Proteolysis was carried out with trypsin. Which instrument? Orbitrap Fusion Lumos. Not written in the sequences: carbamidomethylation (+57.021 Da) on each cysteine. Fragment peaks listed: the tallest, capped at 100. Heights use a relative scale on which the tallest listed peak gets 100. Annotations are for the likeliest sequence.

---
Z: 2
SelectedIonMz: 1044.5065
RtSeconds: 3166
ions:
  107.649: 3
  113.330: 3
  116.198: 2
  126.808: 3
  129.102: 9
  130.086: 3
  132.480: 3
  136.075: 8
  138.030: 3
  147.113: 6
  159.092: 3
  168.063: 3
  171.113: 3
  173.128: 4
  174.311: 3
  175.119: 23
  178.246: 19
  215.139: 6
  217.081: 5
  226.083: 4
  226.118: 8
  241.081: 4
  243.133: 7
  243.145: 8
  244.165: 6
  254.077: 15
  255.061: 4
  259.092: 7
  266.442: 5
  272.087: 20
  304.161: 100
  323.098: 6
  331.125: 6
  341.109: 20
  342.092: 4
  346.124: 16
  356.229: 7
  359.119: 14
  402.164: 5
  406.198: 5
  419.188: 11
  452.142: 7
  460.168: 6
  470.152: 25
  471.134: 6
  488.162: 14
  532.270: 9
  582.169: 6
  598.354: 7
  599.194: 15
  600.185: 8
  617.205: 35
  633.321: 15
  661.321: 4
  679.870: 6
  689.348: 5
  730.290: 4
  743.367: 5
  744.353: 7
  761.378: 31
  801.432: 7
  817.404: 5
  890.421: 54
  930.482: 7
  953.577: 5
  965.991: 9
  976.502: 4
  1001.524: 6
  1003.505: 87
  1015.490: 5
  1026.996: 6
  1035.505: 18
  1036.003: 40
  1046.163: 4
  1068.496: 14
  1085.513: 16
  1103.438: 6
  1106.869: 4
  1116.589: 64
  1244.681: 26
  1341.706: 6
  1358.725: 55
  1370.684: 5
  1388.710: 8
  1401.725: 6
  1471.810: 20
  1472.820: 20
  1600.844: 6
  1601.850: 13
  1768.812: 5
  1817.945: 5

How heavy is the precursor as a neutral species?
Mass (neutral) 2086.998 Da, computed as (m/z − 1.00728) × 2.

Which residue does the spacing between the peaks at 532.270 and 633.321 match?
The gap comes to 101.051. The residue that fits is threonine (T), residue mass 101.048.

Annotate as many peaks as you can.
{"175.119": "y1", "304.161": "y2", "419.188": "y3", "532.270": "y4", "633.321": "y5", "761.378": "y6", "890.421": "y7", "1003.505": "y8", "1116.589": "y9", "1244.681": "y10", "1358.725": "y11", "679.870": "y11^2", "1471.810": "y12", "1600.844": "y13", "965.991": "y16^2", "272.087": "b2", "359.119": "b3", "488.162": "b4", "617.205": "b5", "730.290": "b6", "1085.513": "b9", "402.164": "y3-17", "743.367": "y6-18", "744.353": "y6-17", "1341.706": "y11-17", "254.077": "b2-18", "255.061": "b2-17", "341.109": "b3-18", "342.092": "b3-17", "470.152": "b4-18", "471.134": "b4-17", "599.194": "b5-18", "331.125": "a3", "460.168": "a4", "1035.505": "precursor-18^2", "1036.003": "precursor-17^2", "215.139": "int TL", "217.081": "int SE", "241.081": "int EE-18", "243.133": "int EI", "243.145": "int NK", "259.092": "int EE", "346.124": "int SEE", "356.229": "int INK", "1472.820": "y12+i"}

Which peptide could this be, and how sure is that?
[+42.0106]-DNSEEINKLLEQTLDER (fairly high, 90%)

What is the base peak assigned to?
Ion y2 is the peak at m/z 304.161: the last 2 residues (ER), charge 1+.